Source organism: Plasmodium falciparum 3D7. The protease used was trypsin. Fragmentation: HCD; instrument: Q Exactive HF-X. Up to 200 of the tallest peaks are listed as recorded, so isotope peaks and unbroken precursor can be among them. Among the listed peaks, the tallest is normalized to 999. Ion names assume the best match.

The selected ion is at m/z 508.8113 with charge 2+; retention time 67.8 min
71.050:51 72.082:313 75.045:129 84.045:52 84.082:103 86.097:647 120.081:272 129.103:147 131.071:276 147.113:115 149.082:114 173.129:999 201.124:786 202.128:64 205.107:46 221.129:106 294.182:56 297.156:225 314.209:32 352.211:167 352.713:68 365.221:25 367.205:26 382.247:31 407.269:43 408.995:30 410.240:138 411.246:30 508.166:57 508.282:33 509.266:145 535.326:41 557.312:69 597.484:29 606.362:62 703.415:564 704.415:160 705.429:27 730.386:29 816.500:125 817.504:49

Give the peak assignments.
a_2+ 173.129
b_2+ 201.124
imm L/I 86.097
y_6+ 703.415
imm F 120.081
int PAQ 297.156
y_6++ 352.211
y_6+ isotope 704.415
y_1-H2O+ 129.103
int LPAQ 410.240
y_7+ 816.500
y_1+ 147.113
imm K-NH3 84.082
int PAQLF 557.312
y_6++ isotope 352.713
b_2+ isotope 202.128
y_5+ 606.362
y_2+ 294.182
imm Q-NH3 84.045
y_7+ isotope 817.504
y_3+ 407.269
y_4+ 535.326
b_3+ 314.209
int LPAQ isotope 411.246
b_7-H2O+ 705.429

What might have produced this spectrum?
* SILPAQLFK, probability 0.99